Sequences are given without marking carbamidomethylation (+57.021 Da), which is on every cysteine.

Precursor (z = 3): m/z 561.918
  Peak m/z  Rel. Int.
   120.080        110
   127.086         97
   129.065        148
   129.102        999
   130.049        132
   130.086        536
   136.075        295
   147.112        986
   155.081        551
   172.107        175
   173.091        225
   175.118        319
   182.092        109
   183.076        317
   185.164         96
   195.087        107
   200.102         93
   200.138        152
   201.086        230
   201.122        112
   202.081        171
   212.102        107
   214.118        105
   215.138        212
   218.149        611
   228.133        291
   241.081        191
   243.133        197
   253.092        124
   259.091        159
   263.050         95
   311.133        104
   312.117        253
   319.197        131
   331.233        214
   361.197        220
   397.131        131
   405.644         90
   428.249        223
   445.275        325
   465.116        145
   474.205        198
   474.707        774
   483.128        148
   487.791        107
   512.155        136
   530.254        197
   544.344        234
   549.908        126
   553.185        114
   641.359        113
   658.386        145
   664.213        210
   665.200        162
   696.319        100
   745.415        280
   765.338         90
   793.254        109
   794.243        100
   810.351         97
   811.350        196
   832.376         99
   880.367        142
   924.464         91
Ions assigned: y1 = 147.112 | y2 = 218.149 | y3 = 331.233 | y4 = 445.275 | y5 = 544.344 | y6 = 658.386 | y7 = 745.415 | b2 = 200.102 | b5 = 553.185 | y1-H2O = 129.102 | y1-NH3 = 130.086 | y2-H2O = 200.138 | y2-NH3 = 201.122 | y4-NH3 = 428.249 | y6-NH3 = 641.359 | b2-H2O = 182.092 | b2-NH3 = 183.076 | b4-NH3 = 465.116 | b6-H2O = 664.213 | b6-NH3 = 665.200 | b7-H2O = 793.254 | b7-NH3 = 794.243 | a2 = 172.107 | int. E(al)EAE = 483.128
Peptide call: QAEEAEEQSNVNLAK and an aluminium ion in place of three protons (+23.958 Da), position not fixed by the fragments 90%

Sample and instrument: The sample was prepared from Mus musculus. Sample details: strain: C57BL/6J; material: quadriceps muscle; extract: multiplexed kinase inhibitor bead enrichment. The proteins had been digested by trypsin. The instrument was Q Exactive HF, and the fragmentation method was HCD.